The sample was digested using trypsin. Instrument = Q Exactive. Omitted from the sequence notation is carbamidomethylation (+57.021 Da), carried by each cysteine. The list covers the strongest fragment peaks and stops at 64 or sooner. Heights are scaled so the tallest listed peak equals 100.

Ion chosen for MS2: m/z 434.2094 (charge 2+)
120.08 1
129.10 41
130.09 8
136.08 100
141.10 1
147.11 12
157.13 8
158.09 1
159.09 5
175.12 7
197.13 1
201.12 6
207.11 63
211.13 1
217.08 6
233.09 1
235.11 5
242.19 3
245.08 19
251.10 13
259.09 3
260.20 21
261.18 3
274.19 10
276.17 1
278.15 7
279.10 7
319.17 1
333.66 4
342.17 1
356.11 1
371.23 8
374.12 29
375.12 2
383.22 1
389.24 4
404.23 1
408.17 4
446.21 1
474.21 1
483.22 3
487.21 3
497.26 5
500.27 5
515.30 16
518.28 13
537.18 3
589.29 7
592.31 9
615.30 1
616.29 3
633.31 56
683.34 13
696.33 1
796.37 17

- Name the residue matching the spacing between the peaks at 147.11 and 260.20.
  The difference is 113.09, which corresponds to leucine or isoleucine (L/I), residue mass 113.08.

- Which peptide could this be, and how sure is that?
  AYDEELK
Confidence: very high, 99%
Runners-up: nothing close

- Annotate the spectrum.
  147.11 = y1 | 260.20 = y2 | 389.24 = y3 | 518.28 = y4 | 633.31 = y5 | 796.37 = y6 | 235.11 = b2 | 129.10 = y1-H2O | 242.19 = y2-H2O | 371.23 = y3-H2O | 500.27 = y4-H2O | 615.30 = y5-H2O | 616.29 = y5-NH3 | 207.11 = a2 | 217.08 = internal DE-CO | 245.08 = internal DE | 251.10 = internal YD-CO | 259.09 = internal EE | 279.10 = internal YD | 356.11 = internal DEE-H2O | 374.12 = internal DEE | 537.18 = internal YDEE | 136.08 = Y immonium

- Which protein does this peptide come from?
  Phosphate-specific transport system accessory protein PhoU (phoU, Q57AC1), residues 9 to 15.